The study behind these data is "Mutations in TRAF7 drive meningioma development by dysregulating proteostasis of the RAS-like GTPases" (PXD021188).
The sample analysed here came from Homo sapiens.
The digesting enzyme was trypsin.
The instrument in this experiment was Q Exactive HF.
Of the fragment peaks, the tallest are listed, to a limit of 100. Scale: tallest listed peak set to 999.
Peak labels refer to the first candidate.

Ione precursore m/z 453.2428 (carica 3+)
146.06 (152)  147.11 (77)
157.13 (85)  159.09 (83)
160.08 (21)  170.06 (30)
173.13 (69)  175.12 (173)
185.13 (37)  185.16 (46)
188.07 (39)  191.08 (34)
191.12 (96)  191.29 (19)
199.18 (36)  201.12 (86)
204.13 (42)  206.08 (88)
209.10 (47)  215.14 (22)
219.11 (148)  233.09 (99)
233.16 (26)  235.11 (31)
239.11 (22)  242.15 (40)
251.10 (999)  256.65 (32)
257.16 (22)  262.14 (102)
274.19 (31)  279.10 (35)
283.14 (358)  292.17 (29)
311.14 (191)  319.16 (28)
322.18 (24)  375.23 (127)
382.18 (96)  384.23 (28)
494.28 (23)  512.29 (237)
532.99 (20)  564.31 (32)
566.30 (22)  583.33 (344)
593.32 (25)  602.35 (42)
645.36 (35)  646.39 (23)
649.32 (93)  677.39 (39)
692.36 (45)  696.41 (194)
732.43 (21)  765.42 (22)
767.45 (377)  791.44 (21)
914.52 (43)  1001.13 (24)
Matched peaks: 175.12 = y(1); 242.15 = b(2); 384.23 = b(4); 512.29 = b(6); 583.33 = b(7); 696.41 = b(8); 494.28 = b(6)-H2O; 566.30 = b(7)-NH3
Matches:
1. LQAAGAALGDVSER (90%)
Modified residues: none
Formula: C56H96N18O21
Theoretical neutral mass: 1356.6997 Da
Precursor mass error: +5.0 ppm
Explained intensity: 20%
Backbone bonds with an ion: 6 of 13
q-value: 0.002
From protein: DENN domain-containing protein 1A (DENND1A, Q8TEH3)
Neutral mass: 1356.707 Da
Order not fixed by the main ion series: L1-Q2, G5-A6, G9-E13